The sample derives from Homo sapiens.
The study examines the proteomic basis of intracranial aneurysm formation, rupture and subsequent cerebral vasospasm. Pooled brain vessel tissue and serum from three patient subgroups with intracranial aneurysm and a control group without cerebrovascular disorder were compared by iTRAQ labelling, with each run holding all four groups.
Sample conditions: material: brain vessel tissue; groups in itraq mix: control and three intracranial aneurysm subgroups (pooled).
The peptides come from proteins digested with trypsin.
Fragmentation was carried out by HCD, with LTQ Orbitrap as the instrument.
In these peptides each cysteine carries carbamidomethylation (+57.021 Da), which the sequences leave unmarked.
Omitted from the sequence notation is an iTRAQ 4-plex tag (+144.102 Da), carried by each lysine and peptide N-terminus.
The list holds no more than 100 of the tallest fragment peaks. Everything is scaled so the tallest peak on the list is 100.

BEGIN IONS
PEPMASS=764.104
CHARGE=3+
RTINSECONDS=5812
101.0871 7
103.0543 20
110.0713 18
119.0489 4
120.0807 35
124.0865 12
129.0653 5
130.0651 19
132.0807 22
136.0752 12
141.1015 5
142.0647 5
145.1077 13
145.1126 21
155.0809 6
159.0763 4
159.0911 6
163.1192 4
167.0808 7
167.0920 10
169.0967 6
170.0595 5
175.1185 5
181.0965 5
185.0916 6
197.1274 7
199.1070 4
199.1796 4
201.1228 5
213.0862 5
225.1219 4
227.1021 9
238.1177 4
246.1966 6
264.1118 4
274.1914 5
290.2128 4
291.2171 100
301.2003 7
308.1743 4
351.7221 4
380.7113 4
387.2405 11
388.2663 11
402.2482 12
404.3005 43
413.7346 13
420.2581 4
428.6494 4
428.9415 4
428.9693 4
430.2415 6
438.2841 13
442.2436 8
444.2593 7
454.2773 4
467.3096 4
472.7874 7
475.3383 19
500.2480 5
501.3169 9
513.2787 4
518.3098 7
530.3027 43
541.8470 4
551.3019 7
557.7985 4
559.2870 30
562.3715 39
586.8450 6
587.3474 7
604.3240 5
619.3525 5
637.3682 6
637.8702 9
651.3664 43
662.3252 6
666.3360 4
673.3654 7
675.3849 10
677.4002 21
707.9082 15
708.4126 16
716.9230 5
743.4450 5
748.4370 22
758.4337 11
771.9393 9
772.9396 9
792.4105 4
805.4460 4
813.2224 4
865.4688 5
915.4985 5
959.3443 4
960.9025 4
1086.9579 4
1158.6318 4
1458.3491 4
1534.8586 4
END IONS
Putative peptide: LEGDLKDLELQADSAIK 0.99
Modified residues: only the fixed ones
Theoretical neutral mass: 2289.2793 Da
Share of listed intensity explained: 46%
Bonds covered: 14 of 16
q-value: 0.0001
Protein: Myosin-11 (MYH11, P35749)
Protein's organism: Homo sapiens
Neutral mass: 2289.290 Da
Order not fixed by the main ion series: L1-E2, L5-K6
Assignments:
291.22 y1
404.30 y2
651.37 b9²⁺
530.30 b7²⁺
562.37 y4
559.29 b4
748.44 y6
677.40 y5
475.34 y3
708.41 b10²⁺ M+1
707.91 b10²⁺
758.43 precursor-NH3³⁺
387.24 b2
501.32 DLK internal
771.94 b11²⁺
587.35 b8²⁺ M+1
472.79 b6²⁺
551.30 y9-NH3²⁺
444.26 b3
430.24 y7-NH3²⁺
586.85 b8²⁺
274.19 y1-NH3
159.08 SA internal